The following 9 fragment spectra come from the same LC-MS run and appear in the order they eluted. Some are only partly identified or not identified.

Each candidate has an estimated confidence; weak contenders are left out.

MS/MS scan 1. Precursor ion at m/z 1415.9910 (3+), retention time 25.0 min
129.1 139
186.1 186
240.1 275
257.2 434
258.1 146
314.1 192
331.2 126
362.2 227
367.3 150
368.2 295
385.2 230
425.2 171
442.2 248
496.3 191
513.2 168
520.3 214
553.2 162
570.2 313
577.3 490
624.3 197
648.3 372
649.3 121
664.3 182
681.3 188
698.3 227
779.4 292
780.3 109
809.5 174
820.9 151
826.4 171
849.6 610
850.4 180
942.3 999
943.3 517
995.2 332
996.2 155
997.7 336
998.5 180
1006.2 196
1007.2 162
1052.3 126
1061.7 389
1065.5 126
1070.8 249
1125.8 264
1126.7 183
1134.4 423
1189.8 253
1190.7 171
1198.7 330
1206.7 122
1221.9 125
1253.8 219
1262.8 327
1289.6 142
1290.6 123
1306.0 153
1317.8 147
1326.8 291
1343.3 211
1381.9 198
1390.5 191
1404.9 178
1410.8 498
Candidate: GQQQQQQQQQQQQQQQQQQGQGPLSHTYYMAGGTSQK selected as M+1 (low); GQQQQQQQQQQQQQQQQQQGQ(deam)GPLSHTYYMAGGTSQK (very low); GQQQQQQQQQQQQQQQQQ(deam)QGQGPLSHTYYMAGGTSQK (very low); GQQQQQQQQQQQQQQQQQQ(deam)GQGPLSHTYYMAGGTSQK (very low)
Labelled peaks, assuming the first: 129.1 [y1-H2O], 186.1 [b2], 257.2 [y2-H2O], 314.1 [b3], 362.2 [y3], 425.2 [b4-NH3], 442.2 [b4], 520.3 [y5], 553.2 [b5-NH3 or y10 2+], 570.2 [b5], 577.3 [y6], 648.3 [y7], 649.3 [y7 13C], 681.3 [b6-NH3], 698.3 [b6], 779.4 [y8], 780.3 [y8 13C], 820.9 [y15 2+], 826.4 [b7], 849.6 [y16 2+], 942.3 [y9 or y18 2+], 1006.2 [y19 2+], 1065.5 [b9-NH3], 1134.4 [y21 2+], 1206.7 [y11]

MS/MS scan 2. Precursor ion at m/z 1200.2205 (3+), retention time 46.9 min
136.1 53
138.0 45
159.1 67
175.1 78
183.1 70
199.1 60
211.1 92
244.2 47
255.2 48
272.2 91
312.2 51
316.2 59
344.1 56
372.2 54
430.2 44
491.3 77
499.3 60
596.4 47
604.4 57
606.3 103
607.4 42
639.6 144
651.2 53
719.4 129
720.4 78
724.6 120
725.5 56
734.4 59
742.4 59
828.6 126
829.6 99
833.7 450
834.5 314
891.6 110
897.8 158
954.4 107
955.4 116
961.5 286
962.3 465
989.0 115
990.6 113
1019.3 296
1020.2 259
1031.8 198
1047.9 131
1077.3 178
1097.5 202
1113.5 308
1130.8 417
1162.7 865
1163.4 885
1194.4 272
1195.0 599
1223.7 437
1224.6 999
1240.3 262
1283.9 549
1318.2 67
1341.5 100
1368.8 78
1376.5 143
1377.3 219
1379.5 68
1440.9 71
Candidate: IPTYEDQWSYYDDKQ(deam)PYQPRPFENQHPR (very low); IPTYEDQWSYYDDKQPYQ(deam)PRPFENQHPR (very low); IPTYEDQWSYYDDKQPYQPRPFENQHPR selected as M+1 (very low); IPTYEDQWSYYDDKQPYQPRPFEN(deam)QHPR (very low)
Protein: Tight junction protein 1 (Tjp1, P39447)
Labelled peaks, assuming the first: 136.1 [immonium Y], 159.1 [immonium W], 175.1 [y1], 183.1 [a2], 211.1 [b2], 255.2 [y2-NH3], 272.2 [y2], 312.2 [b3], 604.4 [b5], 639.6 [y10 2+], 651.2 [y5], 719.4 [b6], 720.4 [b6 13C], 833.7 [y13 2+], 891.6 [b21 3+], 897.8 [y14 2+], 962.3 [y15 2+], 1019.3 [y16 2+], 1077.3 [y17 2+], 1097.5 [b17 2+], 1162.7 [y27 3+], 1194.4 [parent-H2O 3+], 1240.3 [y19 2+], 1283.9 [y20 2+], 1376.5 [y21 2+], 1440.9 [y22 2+]

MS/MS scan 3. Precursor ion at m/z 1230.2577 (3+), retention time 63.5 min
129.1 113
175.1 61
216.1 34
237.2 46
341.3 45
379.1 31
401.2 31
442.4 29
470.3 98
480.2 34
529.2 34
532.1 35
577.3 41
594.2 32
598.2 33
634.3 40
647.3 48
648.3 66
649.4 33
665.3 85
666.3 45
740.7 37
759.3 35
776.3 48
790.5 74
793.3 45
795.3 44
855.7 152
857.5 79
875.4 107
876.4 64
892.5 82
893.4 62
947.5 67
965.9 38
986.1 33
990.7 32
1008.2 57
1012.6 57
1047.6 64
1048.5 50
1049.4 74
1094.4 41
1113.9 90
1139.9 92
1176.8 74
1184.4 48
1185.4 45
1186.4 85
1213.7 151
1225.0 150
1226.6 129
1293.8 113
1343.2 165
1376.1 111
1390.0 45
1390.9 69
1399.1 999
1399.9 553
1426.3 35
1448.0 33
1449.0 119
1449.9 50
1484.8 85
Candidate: TYNTNAQVPDSAGTATAYLCGVKANEGTVGVSAATER selected as M+1 (fairly high)
Backbone bonds with an ion: 12 of 36
Labelled peaks: 175.1 [y1], 237.2 [a2], 379.1 [b3], 480.2 [b4], 577.3 [b5-NH3], 594.2 [b5], 634.3 [y6], 647.3 [b6-H2O], 648.3 [b6-NH3], 649.4 [b6-NH3 13C], 665.3 [b6], 666.3 [b6 13C], 776.3 [b7-NH3], 790.5 [y8], 793.3 [b7], 875.4 [b8-NH3 or y18 2+], 892.5 [b8], 990.7 [y10], 1047.6 [y11], 1048.5 [y11 13C], 1213.7 [y25 2+], 1399.1 [y29 2+]

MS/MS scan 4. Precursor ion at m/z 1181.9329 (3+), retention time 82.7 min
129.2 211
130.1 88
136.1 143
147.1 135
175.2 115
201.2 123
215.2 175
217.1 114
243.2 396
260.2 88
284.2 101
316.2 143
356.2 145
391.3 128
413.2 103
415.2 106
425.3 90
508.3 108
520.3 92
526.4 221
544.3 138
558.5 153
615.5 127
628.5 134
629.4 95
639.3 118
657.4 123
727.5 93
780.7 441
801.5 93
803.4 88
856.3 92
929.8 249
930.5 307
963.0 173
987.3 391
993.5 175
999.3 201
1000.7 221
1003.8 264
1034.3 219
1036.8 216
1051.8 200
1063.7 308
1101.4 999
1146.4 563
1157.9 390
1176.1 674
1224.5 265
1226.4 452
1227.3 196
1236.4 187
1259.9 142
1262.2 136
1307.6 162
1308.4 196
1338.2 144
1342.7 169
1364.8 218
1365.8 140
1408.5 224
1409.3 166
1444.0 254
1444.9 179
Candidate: IEISTIASNYHLEVNPSDAGNSDRVVIQEMLK selected as M+1 (low); IEISTIASNYHLEVNPSDAGNSDRVVIQ(deam)EMLK (very low); IEISTIASNYHLEVNPSDAGN(deam)SDRVVIQEMLK (very low)
Protein: Replication factor C subunit 3 (Rfc3, Q8R323)
Labelled peaks, assuming the first: 129.2 [y1-H2O], 136.1 [immonium Y], 147.1 [y1], 215.2 [a2], 243.2 [b2], 260.2 [y2], 356.2 [b3], 391.3 [y3], 425.3 [b4-H2O], 520.3 [y4], 544.3 [b5], 558.5 [y9 2+], 615.5 [b11 2+], 639.3 [b6-H2O], 657.4 [b6], 780.7 [y14 2+], 929.8 [y17 2+], 963.0 [y26 3+], 987.3 [y18 2+], 1000.7 [y27 3+], 1034.3 [y28 3+], 1036.8 [y19 2+], 1051.8 [b29 3+], 1101.4 [y20 2+], 1157.9 [y21 2+], 1226.4 [y22 2+], 1307.6 [y23 2+], 1342.7 [b12], 1364.8 [y24 2+], 1408.5 [y25 2+], 1444.0 [y26 2+]

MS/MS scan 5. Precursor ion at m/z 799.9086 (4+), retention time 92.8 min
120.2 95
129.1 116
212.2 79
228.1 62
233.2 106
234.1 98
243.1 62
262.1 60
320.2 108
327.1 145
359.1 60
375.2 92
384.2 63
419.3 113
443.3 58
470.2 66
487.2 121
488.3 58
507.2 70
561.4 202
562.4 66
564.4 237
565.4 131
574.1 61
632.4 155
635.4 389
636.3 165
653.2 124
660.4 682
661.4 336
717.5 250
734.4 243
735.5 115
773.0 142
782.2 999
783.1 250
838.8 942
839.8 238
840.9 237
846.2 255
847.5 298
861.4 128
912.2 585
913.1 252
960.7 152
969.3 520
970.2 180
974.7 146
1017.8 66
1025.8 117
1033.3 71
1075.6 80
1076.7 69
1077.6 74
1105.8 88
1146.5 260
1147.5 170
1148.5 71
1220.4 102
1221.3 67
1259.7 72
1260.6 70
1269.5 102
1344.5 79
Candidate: KITAFVPNDGCLNFIEENDEVLVAGFGRK selected as M+1 (low); KITAFVPNDGCLNFIEEN(deam)DEVLVAGFGRK (very low); KITAFVPNDGCLN(deam)FIEENDEVLVAGFGRK (very low); KITAFVPN(deam)DGCLNFIEENDEVLVAGFGRK (very low)
Protein: Small ribosomal subunit protein uS12 (Rps23, P62267)
Labelled peaks, assuming the first: 120.2 [immonium F], 129.1 [y1-H2O], 507.2 [y4], 561.4 [b5], 562.4 [b5 13C], 564.4 [y5], 574.1 [b11 2+], 632.4 [a6], 635.4 [y6], 636.3 [y6 13C], 660.4 [b6], 661.4 [b6 13C], 717.5 [y13 2+], 734.4 [y7], 735.5 [y7 13C], 773.0 [y14-H2O 2+], 782.2 [y14 2+], 838.8 [y15 2+], 846.2 [y23 3+], 847.5 [y8], 912.2 [y16 2+], 969.3 [y17 2+], 1025.8 [y18 2+], 1075.6 [y10], 1076.7 [y10 13C], 1105.8 [y20 2+], 1146.5 [b11], 1147.5 [b11 13C], 1220.4 [y22 2+], 1259.7 [b12], 1260.6 [b12 13C]

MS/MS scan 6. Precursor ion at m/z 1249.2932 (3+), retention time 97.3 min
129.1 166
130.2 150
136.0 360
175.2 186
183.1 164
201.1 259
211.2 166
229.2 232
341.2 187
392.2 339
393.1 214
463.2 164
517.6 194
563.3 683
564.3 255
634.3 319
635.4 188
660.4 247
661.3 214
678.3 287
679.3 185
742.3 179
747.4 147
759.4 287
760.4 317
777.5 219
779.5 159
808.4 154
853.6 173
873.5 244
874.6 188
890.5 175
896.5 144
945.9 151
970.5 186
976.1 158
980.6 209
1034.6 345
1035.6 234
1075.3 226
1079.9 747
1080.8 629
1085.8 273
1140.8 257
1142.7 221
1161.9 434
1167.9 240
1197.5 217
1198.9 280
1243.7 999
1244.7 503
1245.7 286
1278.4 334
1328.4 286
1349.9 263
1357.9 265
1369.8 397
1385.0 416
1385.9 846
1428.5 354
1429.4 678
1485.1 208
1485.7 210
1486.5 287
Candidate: DLYANTVLSGGTTMYPGIADRMQKEITALAPSTMK selected as M+1 (low); DLYANTVLSGGTTMYPGIADRMQ(deam)KEITALAPSTMK (very low); DLYANTVLSGGTTMYPGLADRMQ(deam)KEITALAPSTMK (very low)
Labelled peaks, assuming the first: 129.1 [y1-H2O], 136.0 [immonium Y], 201.1 [a2], 211.2 [b2-H2O], 229.2 [b2], 392.2 [b3], 463.2 [b4], 563.3 [y5], 564.3 [y5 13C], 634.3 [y6], 660.4 [b6-H2O], 678.3 [b6], 747.4 [y7], 759.4 [b7-H2O], 777.5 [b7], 873.5 [b8-NH3], 890.5 [b8], 1034.6 [b10], 1035.6 [b10 13C], 1079.9 [y20 2+], 1385.0 [y26 2+], 1428.5 [y27 2+], 1485.1 [y28 2+]

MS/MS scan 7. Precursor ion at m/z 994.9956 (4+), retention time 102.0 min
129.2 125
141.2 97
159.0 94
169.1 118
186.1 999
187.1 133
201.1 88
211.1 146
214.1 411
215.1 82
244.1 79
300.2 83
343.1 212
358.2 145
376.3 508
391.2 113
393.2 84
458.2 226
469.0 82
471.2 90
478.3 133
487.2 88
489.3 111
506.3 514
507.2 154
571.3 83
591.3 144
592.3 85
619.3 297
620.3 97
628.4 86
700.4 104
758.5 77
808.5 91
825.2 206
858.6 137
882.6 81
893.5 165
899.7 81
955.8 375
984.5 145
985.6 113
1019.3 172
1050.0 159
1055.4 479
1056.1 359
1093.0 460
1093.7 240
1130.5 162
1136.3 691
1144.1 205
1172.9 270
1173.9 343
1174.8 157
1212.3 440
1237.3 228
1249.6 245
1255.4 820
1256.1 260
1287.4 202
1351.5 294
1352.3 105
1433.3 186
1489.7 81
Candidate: NVEDIELWLYEVEGHLASDDYGKDLTNVQNLQKK selected as M+1 (low); NVEDIELWLYEVEGHLASDDYGKDLTNVQN(deam)LQKK (very low); NVEDIELWLYEVEGHLASDDYGKDLTN(deam)VQNLQKK (very low); NVEDIELWLYEVEGHLASDDYGKDLTNVQ(deam)NLQKK (very low)
Labelled peaks, assuming the first: 159.0 [immonium W], 186.1 [a2], 214.1 [b2], 343.1 [b3], 458.2 [b4], 571.3 [b5], 700.4 [b6], 758.5 [y6], 825.2 [y14 2+ or y22 3+], 882.6 [y15 2+], 955.8 [y25 3+], 1019.3 [y18 2+], 1055.4 [y27 3+], 1093.0 [y28 3+], 1136.3 [y29 3+], 1144.1 [y20 2+], 1172.9 [y21 2+], 1173.9 [y30 3+], 1212.3 [y31 3+], 1237.3 [y22 2+ or b21-H2O 2+], 1255.4 [y32 3+], 1351.5 [y24 2+], 1489.7 [y26 2+]

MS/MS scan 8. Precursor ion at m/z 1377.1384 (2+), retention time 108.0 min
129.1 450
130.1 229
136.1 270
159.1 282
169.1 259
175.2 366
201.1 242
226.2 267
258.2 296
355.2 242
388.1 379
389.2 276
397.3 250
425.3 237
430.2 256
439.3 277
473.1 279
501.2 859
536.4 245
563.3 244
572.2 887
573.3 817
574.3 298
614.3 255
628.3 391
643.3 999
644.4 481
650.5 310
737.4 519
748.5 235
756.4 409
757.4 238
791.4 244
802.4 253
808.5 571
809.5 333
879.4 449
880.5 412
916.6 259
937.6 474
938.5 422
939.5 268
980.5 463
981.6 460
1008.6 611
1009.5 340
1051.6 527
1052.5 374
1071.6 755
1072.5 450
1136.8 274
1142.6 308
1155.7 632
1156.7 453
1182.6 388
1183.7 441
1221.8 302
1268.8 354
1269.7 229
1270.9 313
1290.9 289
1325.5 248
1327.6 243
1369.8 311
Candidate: EKLCYVALDFENEM(ox)ATAASSSSLEK selected as M+1 (medium); EKLCYVALDFEN(deam)EM(ox)ATAASSSSLEK (very low)
Deamidation and a 13C precursor both add about 1 Da.
Labelled peaks, assuming the first: 129.1 [y1-H2O], 136.1 [immonium Y], 258.2 [b2], 389.2 [y3], 563.3 [y5], 650.5 [y6], 737.4 [y7], 791.4 [y8-NH3], 808.5 [y8], 809.5 [y8 13C], 879.4 [y9], 937.6 [b16 2+], 980.5 [y10], 1051.6 [y11], 1052.5 [y11 13C], 1182.6 [b10], 1327.6 [y13]

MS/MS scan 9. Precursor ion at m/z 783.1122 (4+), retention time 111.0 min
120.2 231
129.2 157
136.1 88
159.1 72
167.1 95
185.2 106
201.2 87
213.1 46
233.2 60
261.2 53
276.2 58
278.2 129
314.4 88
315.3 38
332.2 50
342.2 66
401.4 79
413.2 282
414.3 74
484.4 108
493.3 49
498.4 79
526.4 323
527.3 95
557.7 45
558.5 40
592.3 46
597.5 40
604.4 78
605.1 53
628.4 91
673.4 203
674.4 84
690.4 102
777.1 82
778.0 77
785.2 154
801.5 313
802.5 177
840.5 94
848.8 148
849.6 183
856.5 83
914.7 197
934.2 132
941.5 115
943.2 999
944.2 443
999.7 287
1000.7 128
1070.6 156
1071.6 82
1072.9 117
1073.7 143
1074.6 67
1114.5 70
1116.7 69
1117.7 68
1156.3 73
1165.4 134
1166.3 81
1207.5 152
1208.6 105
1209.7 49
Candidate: CPE(-h2o)TLFQPSFIGM(ox)ESAGIHETTYNSIMK (very low)
Labelled peaks: 120.2 [immonium F], 129.2 [y1-H2O], 136.1 [immonium Y], 201.2 [b2], 261.2 [y2-NH3], 278.2 [y2], 413.2 [b4], 414.3 [b4 13C], 493.3 [b9 2+], 526.4 [b5], 527.3 [b5 13C], 592.3 [y5], 673.4 [b6], 674.4 [b6 13C], 801.5 [b7], 802.5 [b7 13C], 856.5 [y7], 914.7 [y16 2+], 943.2 [y17 2+], 999.7 [y18 2+], 1072.9 [y19 2+], 1114.5 [b10-H2O], 1116.7 [y20 2+], 1156.3 [y21-H2O 2+], 1165.4 [y21 2+]

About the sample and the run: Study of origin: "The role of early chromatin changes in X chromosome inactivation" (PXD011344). Biological source: Mus musculus. Nuclear extracts, anti-FLAG M2 magnetic bead IP, on-bead trypsin/LysC digestion, C18 StageTip desalting; nano-LC on 50 cm C18 column, 100 min gradient, Orbitrap Fusion with HCD fragmentation and ion trap MS2; label-free quantification. Conditions of this sample: strain: TX1072 female embryonic stem cell line or derived clone; material: embryonic stem cell nuclear extract; extract: anti-FLAG immunoprecipitation, on-bead digest. Protein cleavage by trypsin. Instrument and fragmentation method: Orbitrap Fusion, HCD. Fragment tolerance: 0.5 m/z.